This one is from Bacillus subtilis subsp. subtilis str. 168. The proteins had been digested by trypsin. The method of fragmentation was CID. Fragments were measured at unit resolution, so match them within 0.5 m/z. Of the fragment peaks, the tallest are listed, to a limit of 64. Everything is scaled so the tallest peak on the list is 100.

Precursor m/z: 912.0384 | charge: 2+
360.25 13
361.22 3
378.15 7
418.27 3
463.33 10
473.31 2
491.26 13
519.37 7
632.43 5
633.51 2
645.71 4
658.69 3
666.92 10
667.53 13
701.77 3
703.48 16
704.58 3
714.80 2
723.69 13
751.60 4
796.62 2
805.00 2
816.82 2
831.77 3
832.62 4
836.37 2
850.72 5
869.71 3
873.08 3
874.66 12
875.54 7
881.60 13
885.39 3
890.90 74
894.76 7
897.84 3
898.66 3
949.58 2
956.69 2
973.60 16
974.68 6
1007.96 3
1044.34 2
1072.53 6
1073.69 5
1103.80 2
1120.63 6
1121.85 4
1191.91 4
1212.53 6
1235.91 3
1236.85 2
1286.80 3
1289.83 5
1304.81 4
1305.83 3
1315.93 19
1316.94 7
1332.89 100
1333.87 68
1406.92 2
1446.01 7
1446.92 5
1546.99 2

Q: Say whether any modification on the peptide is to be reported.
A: Yes. To be listed: carbamylation on K9.

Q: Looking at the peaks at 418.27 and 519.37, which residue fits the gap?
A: A difference of 101.10 is observed; it matches threonine (T), residue mass 101.05.

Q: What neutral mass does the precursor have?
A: 1822.062 Da, calculated as (m/z − 1.00728) × 2.

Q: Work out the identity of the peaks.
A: b3-H2O+ = 360.25, b3-H2O+ isotope = 361.22, b3+ = 378.15, y4+ = 418.27, a4+ = 463.33, b4-H2O+ = 473.31, b4+ = 491.26, y5+ = 519.37, y6+ = 632.43, y6+ isotope = 633.51, y12++ = 666.92, y7+ = 703.48, y7+ isotope = 704.58, y13++ = 723.69, b6+ = 751.60, y14++ = 805.00, b7-H2O+ = 832.62, y8+ = 874.66, y8+ isotope = 875.54, b8+ = 949.58, y9-NH3+ = 956.69, y9+ = 973.60, y9+ isotope = 974.68, b9+ = 1120.63, y11+ = 1235.91, y11+ isotope = 1236.85, b11-H2O+ = 1286.80, b11+ = 1304.81, b11+ isotope = 1305.83, y12-NH3+ = 1315.93, y12-NH3+ isotope = 1316.94, y12+ = 1332.89, y12+ isotope = 1333.87, y13+ = 1446.01, y13+ isotope = 1446.92, b14-NH3+ = 1546.99

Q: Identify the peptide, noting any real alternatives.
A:
  LTYLPYVVK[Carbamyl]ALTSALK (90%)

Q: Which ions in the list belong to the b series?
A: b3, b4, b6, b8, b9 and b11.

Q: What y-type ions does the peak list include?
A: y4, y5, y6, y7, y8, y9, y11, y12, y13 and y14.

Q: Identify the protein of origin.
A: Dihydrolipoyllysine-residue acetyltransferase component of pyruvate dehydrogenase complex (pdhC, P21883), residues 267 to 282.